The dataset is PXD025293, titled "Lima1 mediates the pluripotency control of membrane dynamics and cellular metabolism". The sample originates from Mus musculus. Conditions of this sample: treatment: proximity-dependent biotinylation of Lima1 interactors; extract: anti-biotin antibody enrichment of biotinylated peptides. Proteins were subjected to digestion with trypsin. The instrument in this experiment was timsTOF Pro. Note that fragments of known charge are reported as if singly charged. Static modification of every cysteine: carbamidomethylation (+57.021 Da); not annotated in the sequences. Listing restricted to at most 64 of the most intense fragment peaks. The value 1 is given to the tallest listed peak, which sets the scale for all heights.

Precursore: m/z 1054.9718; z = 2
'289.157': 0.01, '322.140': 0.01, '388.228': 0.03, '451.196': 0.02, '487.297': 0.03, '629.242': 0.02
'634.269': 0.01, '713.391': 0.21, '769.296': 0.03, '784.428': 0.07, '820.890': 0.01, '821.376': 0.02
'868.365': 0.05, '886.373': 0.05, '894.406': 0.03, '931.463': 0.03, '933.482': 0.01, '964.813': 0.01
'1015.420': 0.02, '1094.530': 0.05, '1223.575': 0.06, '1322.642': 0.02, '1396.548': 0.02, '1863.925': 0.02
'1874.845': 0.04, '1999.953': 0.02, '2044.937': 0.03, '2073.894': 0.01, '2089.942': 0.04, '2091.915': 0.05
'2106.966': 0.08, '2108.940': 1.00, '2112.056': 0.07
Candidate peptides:
* AYSFCGTVEYM(ox)APEVVNR: confident
Elemental formula: C92H137N23O30S2 | Error: -2.5 ppm | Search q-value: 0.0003
Peak identities: y2 (289.157); b3 (322.140); y3 (388.228); b4-H2O (451.196); y4 (487.297); b5 (629.242); y6 (713.391); b7-H2O (769.296); y7 (784.428); b8-H2O (868.365); b8 (886.373); y15^2+ (894.406); y8 (931.463); b9 (1015.420); y9 (1094.530); y10 (1223.575); y11 (1322.642); b12 (1396.548); y16 (1874.845); parent (2108.940)